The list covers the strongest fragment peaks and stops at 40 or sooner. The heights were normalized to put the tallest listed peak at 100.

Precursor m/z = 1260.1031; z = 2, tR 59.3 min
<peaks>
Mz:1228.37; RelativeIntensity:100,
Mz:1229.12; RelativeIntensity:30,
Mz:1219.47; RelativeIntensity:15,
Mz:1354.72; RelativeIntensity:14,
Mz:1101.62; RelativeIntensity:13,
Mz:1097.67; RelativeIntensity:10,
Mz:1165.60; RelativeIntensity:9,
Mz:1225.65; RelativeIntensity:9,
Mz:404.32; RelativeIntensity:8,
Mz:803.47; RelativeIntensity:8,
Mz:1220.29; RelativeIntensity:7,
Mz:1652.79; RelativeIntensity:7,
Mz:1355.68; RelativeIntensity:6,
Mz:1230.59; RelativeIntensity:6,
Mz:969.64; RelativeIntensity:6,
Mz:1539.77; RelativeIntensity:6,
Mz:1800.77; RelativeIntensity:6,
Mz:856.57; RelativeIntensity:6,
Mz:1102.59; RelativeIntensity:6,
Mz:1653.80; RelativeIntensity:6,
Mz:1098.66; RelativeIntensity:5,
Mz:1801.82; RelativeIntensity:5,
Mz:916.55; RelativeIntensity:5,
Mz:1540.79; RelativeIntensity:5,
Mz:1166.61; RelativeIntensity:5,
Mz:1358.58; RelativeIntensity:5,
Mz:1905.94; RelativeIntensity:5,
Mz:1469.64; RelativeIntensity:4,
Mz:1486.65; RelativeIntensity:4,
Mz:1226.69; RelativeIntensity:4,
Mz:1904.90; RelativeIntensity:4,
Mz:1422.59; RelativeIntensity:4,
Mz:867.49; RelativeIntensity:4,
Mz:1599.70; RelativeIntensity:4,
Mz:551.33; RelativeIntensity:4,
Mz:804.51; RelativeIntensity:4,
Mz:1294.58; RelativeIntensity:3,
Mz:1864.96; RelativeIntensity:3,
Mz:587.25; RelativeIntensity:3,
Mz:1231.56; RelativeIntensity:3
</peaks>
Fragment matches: y7 = 867.49, y10 = 1165.60, y11 = 1294.58, y12 = 1422.59, b1 = 404.32, b2 = 551.33, b4 = 856.57, b5 = 969.64, b6 = 1097.67, b7 = 1225.65, b8 = 1354.72, b10 = 1539.77, b11 = 1652.79, y15-NH3 = 1864.96, b6 iso1 = 1098.66, y10 iso1 = 1166.61, b7 iso1 = 1226.69, b8 iso1 = 1355.68, b10 iso1 = 1540.79, b11 iso1 = 1653.80
Peptide candidates:
1. [iTRAQ8plex]-VFSW[Dioxidation]LQQEGQLSEEEM[Oxidation]AR 0.90
Modified residues: an iTRAQ 8-plex tag on the N-terminus, dioxidation on W4 and oxidation on M16; Elemental formula: C101[13C]7H167N28[15N]O38S; Calculated mass: 2518.1953 Da; Precursor mass error: -1.4 ppm; Intensity explained: 34%; Bonds covered: 9 of 17; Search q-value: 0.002; Source protein: Trifunctional purine biosynthetic protein adenosine-3 (Gart, A6JLG8); Observed mass: 2518.192 Da; Stretches of unproven order: S3-W4, G9-Q10, S12-R18

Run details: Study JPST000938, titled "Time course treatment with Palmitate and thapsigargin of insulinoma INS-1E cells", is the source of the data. Origin (species): Rattus rattus. Sample conditions: material: INS-1E insulinoma cells; strain: INS-1E. Digestion: trypsin. The mass spectrometer used was LTQ Orbitrap Velos, with CID as the fragmentation method. Fragment tolerance: 0.5 m/z.